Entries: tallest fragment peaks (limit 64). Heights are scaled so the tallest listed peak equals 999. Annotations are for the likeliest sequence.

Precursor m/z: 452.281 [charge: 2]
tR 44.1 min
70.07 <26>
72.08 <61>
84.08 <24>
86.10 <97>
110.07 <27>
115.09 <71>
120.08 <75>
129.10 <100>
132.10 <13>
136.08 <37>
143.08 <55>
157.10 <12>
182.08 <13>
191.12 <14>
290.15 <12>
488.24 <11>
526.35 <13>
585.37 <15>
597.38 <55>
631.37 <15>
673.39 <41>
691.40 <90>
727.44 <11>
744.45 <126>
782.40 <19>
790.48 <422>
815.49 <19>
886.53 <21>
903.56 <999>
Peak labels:
y1 +L 132.10
b2 +AA 143.08
b3 +F 290.15
b6 +ARR 673.39
y4-NH3 526.35
y5-NH3 597.38
y6-NH3 744.45
y7-NH3 815.49
a2 115.09
parent 903.56
imm V 72.08
imm L/I 86.10
imm F 120.08
Top candidate: AAFARRVL
Estimated confidence: 0.99
Could also be: n/a
Modifications: none; Elemental formula: C41H70N14O9; Calculated mass: 902.5450 Da; Explained intensity: 66%; Bond coverage: 4 of 7; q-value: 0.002; Protein match: E3 ubiquitin-protein ligase TRIM56 (TRIM56, Q9BRZ2); Position in protein: 306-313; Protein's organism: Homo sapiens; Measured neutral mass: 902.547 Da

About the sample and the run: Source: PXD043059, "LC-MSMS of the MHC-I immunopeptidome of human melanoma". The sample was prepared from Homo sapiens. Conditions of this sample: extract: MHC class I immunoprecipitated peptides. No protease was added before measurement. Spectra from orbitrap.